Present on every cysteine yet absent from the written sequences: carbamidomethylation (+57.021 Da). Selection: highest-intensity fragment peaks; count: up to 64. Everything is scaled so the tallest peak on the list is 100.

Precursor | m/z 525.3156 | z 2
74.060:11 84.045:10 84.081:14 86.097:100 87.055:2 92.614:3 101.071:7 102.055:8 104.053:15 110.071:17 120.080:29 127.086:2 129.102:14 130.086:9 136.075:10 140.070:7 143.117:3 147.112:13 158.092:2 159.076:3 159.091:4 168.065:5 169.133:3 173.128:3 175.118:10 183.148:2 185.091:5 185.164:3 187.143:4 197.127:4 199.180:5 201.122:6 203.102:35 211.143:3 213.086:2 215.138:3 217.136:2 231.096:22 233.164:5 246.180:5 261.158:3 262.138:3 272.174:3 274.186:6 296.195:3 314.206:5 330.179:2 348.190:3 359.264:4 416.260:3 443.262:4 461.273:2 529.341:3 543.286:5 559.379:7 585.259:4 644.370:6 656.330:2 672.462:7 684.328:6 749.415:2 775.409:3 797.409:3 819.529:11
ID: TEFLSLLVK
Confidence: 99%
Modifications: none; Elemental formula: C50H84N10O14; Share of listed intensity explained: 65%; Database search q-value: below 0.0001; Precursor neutral mass: 1048.617 Da; Stretches of unproven order: T1-E2, S5-L6
Fragment annotation:
74.060 11 a1
84.045 10 E-H2O immonium
84.081 14 K-NH3 immonium
86.097 100 L/I immonium
87.055 2 unassigned
92.614 3 unassigned
101.071 7 unassigned
102.055 8 E immonium
104.053 15 unassigned
110.071 17 unassigned
120.080 29 F immonium
127.086 2 unassigned
129.102 14 y1-H2O
130.086 9 y1-NH3
136.075 10 unassigned
140.070 7 unassigned
143.117 3 unassigned
147.112 13 y1
158.092 2 unassigned
159.076 3 unassigned
159.091 4 unassigned
168.065 5 unassigned
169.133 3 unassigned
173.128 3 internal LS-CO
175.118 10 unassigned
183.148 2 unassigned
185.091 5 unassigned
185.164 3 unassigned
187.143 4 unassigned
197.127 4 unassigned
199.180 5 unassigned
201.122 6 internal LS
203.102 35 a2
211.143 3 unassigned
213.086 2 b2-H2O
215.138 3 unassigned
217.136 2 unassigned
231.096 22 b2
233.164 5 internal FL-CO
246.180 5 y2
261.158 3 internal FL
262.138 3 unassigned
272.174 3 unassigned
274.186 6 unassigned
296.195 3 internal LSL-H2O
314.206 5 internal LSL
330.179 2 internal FLS-H2O
348.190 3 internal FLS
359.264 4 y3
416.260 3 unassigned
443.262 4 unassigned
461.273 2 internal FLSL
529.341 3 unassigned
543.286 5 unassigned
559.379 7 y5
585.259 4 unassigned
644.370 6 unassigned
656.330 2 unassigned
672.462 7 y6
684.328 6 unassigned
749.415 2 unassigned
775.409 3 unassigned
797.409 3 unassigned
819.529 11 y7

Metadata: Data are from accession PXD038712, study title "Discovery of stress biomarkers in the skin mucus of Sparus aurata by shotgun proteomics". Sample species: Sparus aurata. The sample: material: skin mucus; treatment: hypoxia. Protein digestion was performed with trypsin. Note that the instrument was Q Exactive.